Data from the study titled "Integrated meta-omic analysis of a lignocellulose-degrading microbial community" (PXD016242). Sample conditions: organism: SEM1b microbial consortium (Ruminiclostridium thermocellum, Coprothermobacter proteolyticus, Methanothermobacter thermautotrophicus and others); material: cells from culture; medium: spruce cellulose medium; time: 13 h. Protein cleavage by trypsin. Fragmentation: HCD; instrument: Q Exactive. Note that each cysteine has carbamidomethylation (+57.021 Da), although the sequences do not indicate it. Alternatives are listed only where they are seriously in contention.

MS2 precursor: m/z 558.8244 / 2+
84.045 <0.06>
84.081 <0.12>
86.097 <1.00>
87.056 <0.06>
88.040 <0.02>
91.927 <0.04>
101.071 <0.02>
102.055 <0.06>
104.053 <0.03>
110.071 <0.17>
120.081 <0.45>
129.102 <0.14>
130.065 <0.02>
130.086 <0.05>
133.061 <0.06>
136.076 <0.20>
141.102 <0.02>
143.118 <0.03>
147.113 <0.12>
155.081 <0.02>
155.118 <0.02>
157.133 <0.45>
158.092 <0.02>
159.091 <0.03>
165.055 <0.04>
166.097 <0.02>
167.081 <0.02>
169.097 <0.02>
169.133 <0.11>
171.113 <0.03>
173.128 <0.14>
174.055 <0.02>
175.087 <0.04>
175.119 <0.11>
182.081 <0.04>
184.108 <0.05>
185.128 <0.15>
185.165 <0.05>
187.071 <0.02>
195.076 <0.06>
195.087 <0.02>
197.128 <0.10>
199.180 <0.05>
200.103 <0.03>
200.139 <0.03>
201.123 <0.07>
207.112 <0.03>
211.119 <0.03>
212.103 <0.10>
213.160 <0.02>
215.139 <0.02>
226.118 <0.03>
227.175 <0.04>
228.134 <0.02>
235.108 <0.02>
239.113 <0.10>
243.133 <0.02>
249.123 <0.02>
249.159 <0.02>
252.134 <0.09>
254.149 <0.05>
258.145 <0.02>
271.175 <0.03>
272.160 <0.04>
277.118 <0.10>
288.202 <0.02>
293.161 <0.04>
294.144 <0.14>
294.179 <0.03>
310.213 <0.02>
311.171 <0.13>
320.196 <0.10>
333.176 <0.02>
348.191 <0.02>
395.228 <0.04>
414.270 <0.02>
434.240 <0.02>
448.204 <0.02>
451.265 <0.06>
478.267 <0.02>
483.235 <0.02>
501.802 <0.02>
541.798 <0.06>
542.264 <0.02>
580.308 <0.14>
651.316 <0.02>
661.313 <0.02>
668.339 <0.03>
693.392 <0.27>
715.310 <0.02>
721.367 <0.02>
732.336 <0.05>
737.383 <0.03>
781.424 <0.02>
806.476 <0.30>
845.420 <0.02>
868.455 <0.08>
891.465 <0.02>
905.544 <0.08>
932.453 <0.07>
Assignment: NPVILEYIR, 99%
Chemical formula: C52H85N13O14 | Theoretical neutral mass: 1115.6339 Da | Precursor mass error: +0.3 ppm | Explained intensity: 42% | Bond coverage: 8 of 8 | From protein: Lipopolysaccharide biosynthesis protein (Cthe_2347, A3DHX0) | Location: 97-105 | Species: Acetivibrio thermocellus
Assigned peaks:
* 175.12 = y1+
* 288.20 = y2+
* 451.27 = y3+
* 580.31 = y4+
* 693.39 = y5+
* 806.48 = y6+
* 905.54 = y7+
* 501.80 = y8++
* 212.10 = b2+
* 311.17 = b3+
* 158.09 = y1-NH3+
* 271.18 = y2-NH3+
* 434.24 = y3-NH3+
* 395.23 = y6-NH3++
* 195.08 = b2-NH3+
* 293.16 = b3-H2O+
* 294.14 = b3-NH3+
* 87.06 = a1+
* 184.11 = a2+
* 310.21 = PVI internal
* 84.05 = imm. E-H2O
* 86.10 = imm. L/I
* 102.06 = imm. E
* 136.08 = imm. Y